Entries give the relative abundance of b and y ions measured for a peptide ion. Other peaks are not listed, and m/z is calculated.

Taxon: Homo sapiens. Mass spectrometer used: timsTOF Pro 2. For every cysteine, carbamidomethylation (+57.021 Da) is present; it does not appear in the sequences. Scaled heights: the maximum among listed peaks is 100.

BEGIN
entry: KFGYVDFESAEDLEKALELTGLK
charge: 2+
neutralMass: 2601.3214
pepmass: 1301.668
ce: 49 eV
mz  int (%)  Ion
418.266  49  y4
531.350  33  y5
660.393  56  y6
844.514  100  y8
1273.573  15  b11
END

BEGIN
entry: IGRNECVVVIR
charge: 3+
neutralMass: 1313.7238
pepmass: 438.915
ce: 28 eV
mz  int (%)  Ion
288.203  16  y2
327.214  13  b3
365.669  64  b6++
387.271  74  y3
486.340  100  y4
570.299  33  b5
585.408  28  y5
601.327  49  y10++
730.330  44  b6
829.398  30  b7
END

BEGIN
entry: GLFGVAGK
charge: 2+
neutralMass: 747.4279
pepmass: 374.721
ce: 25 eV
mz  int (%)  Ion
204.134  75  y2
275.171  100  y3
374.240  13  y4
375.203  13  b4
431.261  87  y5
578.330  65  y6
END

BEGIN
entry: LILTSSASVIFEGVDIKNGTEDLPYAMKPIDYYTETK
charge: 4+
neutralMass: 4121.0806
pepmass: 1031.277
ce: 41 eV
mz  int (%)  Ion
227.175  36  b2
565.274  43  y9++
615.371  100  b6
641.314  16  y5
872.509  31  b9
1032.488  30  y8
1129.541  18  y9
1295.641  51  y22++
END

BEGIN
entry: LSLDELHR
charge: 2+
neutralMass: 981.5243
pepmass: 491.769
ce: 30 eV
mz  int (%)  Ion
312.178  37  y2
425.262  34  y3
429.234  31  b4
554.305  76  y4
558.277  8  b5
669.331  100  y5
671.361  6  b6
782.416  41  y6
869.448  66  y7
END